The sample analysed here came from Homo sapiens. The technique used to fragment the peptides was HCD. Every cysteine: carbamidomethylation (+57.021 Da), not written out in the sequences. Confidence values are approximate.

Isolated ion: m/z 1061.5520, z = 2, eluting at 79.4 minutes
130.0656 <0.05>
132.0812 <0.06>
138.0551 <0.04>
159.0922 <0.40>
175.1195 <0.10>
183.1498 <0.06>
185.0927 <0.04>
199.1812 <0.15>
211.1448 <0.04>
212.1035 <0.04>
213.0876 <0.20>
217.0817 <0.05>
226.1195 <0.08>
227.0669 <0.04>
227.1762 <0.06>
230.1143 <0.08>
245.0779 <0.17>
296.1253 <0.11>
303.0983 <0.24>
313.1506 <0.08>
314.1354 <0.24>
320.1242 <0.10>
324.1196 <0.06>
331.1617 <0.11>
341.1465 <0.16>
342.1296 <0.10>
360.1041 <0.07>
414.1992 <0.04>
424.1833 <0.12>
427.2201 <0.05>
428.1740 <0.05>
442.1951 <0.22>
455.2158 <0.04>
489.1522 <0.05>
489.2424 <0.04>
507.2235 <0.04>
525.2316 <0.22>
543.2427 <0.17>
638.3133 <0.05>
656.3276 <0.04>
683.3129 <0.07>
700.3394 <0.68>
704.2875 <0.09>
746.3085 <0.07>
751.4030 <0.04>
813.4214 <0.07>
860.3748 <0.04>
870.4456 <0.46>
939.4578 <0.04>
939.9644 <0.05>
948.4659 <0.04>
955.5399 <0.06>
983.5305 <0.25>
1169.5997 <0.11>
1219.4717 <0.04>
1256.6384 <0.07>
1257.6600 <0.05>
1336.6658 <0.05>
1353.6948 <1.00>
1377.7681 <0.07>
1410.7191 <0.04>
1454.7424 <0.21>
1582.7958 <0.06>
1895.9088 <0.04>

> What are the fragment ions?
imm(W) = 159.09, y1 = 175.12, int. LP-CO = 183.15, int. PS = 185.09, a2 = 199.18, int. LP = 211.14, int. PN = 212.10, int. PD = 213.09, int. DT = 217.08, b2 = 227.18, int. TQ = 230.11, int. PDT-H2O = 296.13, int. TQT-H2O = 313.15, int. PDT = 314.14, int. TQT = 331.16, int. QTPS = 414.20, int. LPDT = 427.22, int. PDTQ = 442.20, y4 = 489.24, int. PDTQT = 543.24, y6-NH3 = 683.31, y6 = 700.34, b7-H2O = 751.40, y7 = 813.42, y8 = 870.45, y17-H2O(2+) = 939.46, y17-H2O(2+) 13C = 939.96, y17(2+) = 948.47, y9 = 983.53, y10 = 1169.60, y11 = 1256.64, y12-NH3 = 1336.67, y12 = 1353.69, y13 = 1454.74, y14 = 1582.80

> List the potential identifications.
#1 LLPDTQTPSWLGLPNNAER: 99%